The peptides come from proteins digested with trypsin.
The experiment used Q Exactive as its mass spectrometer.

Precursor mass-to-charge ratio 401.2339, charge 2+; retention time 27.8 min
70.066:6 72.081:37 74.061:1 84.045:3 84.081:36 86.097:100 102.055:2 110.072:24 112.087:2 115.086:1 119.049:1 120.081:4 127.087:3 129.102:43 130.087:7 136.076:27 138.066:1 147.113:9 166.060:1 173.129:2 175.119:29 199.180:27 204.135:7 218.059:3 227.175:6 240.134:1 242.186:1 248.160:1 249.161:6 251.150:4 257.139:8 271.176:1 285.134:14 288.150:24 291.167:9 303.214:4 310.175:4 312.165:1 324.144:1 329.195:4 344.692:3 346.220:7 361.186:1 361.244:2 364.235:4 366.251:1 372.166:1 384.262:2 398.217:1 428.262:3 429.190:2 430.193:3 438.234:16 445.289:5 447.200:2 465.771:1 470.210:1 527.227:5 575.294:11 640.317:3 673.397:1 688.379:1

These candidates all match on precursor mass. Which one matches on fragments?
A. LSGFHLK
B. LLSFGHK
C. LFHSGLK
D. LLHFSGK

(D)
Ion matches (b and y): 3 for A, 6 for B, 4 for C and 10 for D.

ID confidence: confident, 99%
Explained peaks:
* 84.081 = imm(K-NH3)
* 86.097 = imm(L/I)
* 110.072 = imm(H)
* 120.081 = imm(F)
* 129.102 = y1-H2O
* 130.087 = y1-NH3
* 147.113 = y1
* 199.180 = a2
* 204.135 = y2
* 227.175 = b2
* 251.150 = internal LH
* 257.139 = internal HF-CO
* 285.134 = internal HF
* 288.150 = y5^2
* 291.167 = y3
* 344.692 = y6^2
* 346.220 = b3-H2O
* 364.235 = b3
* 372.166 = internal HFS
* 398.217 = internal LHF
* 429.190 = internal HFSG
* 438.234 = y4
* 575.294 = y5
* 688.379 = y6